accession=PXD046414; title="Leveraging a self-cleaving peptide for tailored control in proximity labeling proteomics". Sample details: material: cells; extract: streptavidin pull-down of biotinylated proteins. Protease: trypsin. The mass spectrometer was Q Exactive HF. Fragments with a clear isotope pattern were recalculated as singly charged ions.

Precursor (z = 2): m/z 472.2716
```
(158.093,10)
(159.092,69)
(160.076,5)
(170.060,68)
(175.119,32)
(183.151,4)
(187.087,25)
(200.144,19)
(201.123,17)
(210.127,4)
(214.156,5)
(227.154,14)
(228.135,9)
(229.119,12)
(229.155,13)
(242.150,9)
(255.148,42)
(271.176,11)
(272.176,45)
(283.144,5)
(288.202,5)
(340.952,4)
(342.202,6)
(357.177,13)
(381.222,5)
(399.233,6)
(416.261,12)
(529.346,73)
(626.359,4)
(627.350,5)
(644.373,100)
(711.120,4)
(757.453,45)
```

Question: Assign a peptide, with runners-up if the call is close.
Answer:
* WIDIQLR - 0.99

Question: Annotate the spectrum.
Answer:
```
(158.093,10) y1-NH3
(159.092,69) W immonium
(160.076,5) ?
(170.060,68) ?
(175.119,32) y1
(183.151,4) ?
(187.087,25) ?
(200.144,19) ?
(201.123,17) internal ID-CO
(210.127,4) ?
(214.156,5) internal IQ-CO
(227.154,14) ?
(228.135,9) ?
(229.119,12) internal ID
(229.155,13) ?
(242.150,9) internal IQ
(255.148,42) ?
(271.176,11) y2-NH3
(272.176,45) a2
(283.144,5) ?
(288.202,5) y2
(340.952,4) ?
(342.202,6) internal IDI
(357.177,13) internal DIQ
(381.222,5) ?
(399.233,6) y3-NH3
(416.261,12) y3
(529.346,73) y4
(626.359,4) y5-H2O
(627.350,5) y5-NH3
(644.373,100) y5
(711.120,4) ?
(757.453,45) y6
```

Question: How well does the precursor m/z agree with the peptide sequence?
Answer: The calculated m/z equals 472.2716; accordingly, the error equals -0.1 ppm.